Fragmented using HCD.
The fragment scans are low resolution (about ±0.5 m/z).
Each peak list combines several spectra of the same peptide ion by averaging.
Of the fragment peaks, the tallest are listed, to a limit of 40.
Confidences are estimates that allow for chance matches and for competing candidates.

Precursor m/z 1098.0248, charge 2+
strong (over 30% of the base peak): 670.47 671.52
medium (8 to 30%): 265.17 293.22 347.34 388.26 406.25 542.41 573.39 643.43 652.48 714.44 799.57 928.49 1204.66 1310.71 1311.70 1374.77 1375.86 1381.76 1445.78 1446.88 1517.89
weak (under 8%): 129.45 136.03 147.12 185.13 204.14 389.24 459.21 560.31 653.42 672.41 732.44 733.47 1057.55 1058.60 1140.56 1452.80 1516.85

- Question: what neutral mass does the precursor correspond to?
  Taking the proton mass 1.00728 off the m/z and then multiplying by 2 gives 2194.035 Da.

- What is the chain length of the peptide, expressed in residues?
  20 amino acid residues.

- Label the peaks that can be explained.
  y(1) +K (147.12), y(3) +SL (347.34), y(5) +PE (573.39), y(6) +P (670.47), y(7) +E (799.57), y(8) +E (928.49), y(9) +E (1057.55), y(10) +M[Oxidation] (1204.66), y(12) +GL (1374.77), y(13) +A (1445.78), y(14) +A (1516.85), b(2) +EY (293.22), b(3) +L (406.25), y(6)-H2O (652.48), y(13)-H2O 2+ (714.44), b(3)-H2O (388.26), b(5)-H2O (560.31), b(7)-H2O (732.44), a(2) (265.17), Imm-Y (136.03), y(6) M+1 (671.52), y(12) M+1 (1375.86), y(13) M+1 (1446.88)

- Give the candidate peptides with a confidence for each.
  EYLATTAAGLM[Oxidation]EEEPPESLK 99%

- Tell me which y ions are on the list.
  y1, y3, y5, y6, y7, y8, y9, y10, y12, y13 and y14.